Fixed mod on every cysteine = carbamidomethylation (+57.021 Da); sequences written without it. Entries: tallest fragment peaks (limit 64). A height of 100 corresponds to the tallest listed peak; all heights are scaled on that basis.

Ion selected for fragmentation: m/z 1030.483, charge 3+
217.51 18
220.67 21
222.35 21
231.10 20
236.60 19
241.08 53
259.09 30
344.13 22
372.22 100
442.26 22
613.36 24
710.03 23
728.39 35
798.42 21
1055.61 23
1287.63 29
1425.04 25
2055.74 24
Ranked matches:
#1 EEEEPMDVTTTHTENYQTLIDAGLPQK 0.60
Measured neutral mass: 3088.427 Da
Marked peaks: a2 = 231.10, b2-H2O = 241.08, b2 = 259.09, internal-PMD = 344.13, y3 = 372.22, y6 = 613.36, y7 = 728.39, y10 = 1055.61

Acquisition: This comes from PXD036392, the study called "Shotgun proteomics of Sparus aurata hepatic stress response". Sample: Sparus aurata. The sample: material: liver; trial: overcrowding; time: 54 days. Peptides were generated by digestion with trypsin. Run on Q Exactive.